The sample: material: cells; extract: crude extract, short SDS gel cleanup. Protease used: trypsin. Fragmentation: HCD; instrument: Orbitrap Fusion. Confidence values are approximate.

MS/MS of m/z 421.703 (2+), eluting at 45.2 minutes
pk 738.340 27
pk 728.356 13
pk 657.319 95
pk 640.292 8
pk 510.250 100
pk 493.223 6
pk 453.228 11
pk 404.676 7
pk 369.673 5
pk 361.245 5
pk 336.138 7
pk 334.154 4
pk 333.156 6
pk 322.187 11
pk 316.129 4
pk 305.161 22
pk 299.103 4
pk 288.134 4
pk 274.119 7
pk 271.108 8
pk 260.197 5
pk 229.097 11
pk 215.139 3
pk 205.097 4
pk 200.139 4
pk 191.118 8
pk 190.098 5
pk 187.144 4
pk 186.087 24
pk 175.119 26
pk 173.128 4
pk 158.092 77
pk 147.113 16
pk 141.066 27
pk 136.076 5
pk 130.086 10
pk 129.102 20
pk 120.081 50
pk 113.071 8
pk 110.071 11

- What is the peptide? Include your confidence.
  * NAFGMFR (very strong)

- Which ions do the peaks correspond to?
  {"y(1)": 175.119, "y(2)": 322.187, "y(3)": 453.228, "y(4)": 510.250, "y(5)": 657.319, "y(6)": 728.356, "b(2)": 186.087, "b(3)": 333.156, "y(4)-NH3": 493.223, "y(5)-NH3": 640.292, "b(3)-NH3": 316.129, "a(2)": 158.092, "a(3)": 305.161, "internal FG": 205.097, "internal FGM": 336.138, "immonium F": 120.081}

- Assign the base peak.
  Assignment for m/z 510.250: y(4), i.e. the last 4 residues (GMFR), charge 1+.

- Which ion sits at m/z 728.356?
  The ion observed at m/z 728.356 is y(6). It represents the last 6 residues (AFGMFR), charge 1+.

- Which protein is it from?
  Homoserine kinase (thrB, A0AA86E1C7, Sulfurospirillum multivorans), residues 272 to 278.